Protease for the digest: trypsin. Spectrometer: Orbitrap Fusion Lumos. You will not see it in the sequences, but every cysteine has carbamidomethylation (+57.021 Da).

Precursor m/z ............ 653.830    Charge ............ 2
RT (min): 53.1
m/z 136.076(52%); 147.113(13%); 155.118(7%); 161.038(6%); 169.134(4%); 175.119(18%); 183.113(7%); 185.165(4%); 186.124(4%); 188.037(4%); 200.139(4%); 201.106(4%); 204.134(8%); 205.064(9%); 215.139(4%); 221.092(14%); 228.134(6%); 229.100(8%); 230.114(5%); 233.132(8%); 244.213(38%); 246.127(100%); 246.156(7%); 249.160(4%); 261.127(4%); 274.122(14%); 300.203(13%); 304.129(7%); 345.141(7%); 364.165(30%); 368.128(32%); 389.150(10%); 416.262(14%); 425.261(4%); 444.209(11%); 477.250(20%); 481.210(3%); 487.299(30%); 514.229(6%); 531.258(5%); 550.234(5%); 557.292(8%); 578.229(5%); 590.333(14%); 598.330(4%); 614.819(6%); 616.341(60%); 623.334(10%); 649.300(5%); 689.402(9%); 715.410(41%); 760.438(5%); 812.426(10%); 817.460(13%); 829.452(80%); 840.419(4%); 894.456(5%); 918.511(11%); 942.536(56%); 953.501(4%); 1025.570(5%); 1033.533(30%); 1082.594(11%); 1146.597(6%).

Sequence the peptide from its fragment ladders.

The neutral mass calculated from the precursor m/z 653.830 and charge 2+ is 1305.645 Da.

In the y series, reading runs from the C-terminus and begins at water plus a proton (19.018):
y1 147.113: +128.095 = K
y2 204.134: +57.021 = G
y3 364.165: +160.031 = C(+57.02)
y4 477.250: +113.085 = L/I
y5 590.333: +113.083 = L/I
y6 689.402: +99.069 = V
y7 760.438: +71.036 = A
y8 817.460: +57.022 = G
y9 918.511: +101.051 = T
y10 1033.533: +115.022 = D
Subtracting the last y ion from MH+: 273.12 = possibly C(+57.02) + L/I, or S + W (order not shown)

b ladder, read from the N-terminal end, beginning with a proton (1.007):
b2 274.122: +273.115 = possibly C(+57.02) + L/I, or S + W (order not shown)
b3 389.150: +115.028 = D

Result: {273.115}DTGAVLLCGK, incomplete where a mass is shown. Read L as L or I.

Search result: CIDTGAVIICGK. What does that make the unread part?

- C[Carbamidomethyl]I: calculated 273.115, observed 273.115
Whole peptide: calculated 1305.642 Da, measured 1305.645.

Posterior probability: 0.99
Annotated peaks: {"246.127": "a2+", "364.165": "y3+", "1033.533": "y10+", "477.250": "y4+", "274.122": "b2+", "590.333": "y5+", "147.113": "y1+", "817.460": "y8+", "918.511": "y9+", "389.150": "b3+", "689.402": "y6+", "204.134": "y2+", "345.141": "int(DTGA)", "228.134": "int(GAV)", "230.114": "int(TGA)", "760.438": "y7+", "186.124": "y2-H2O+"}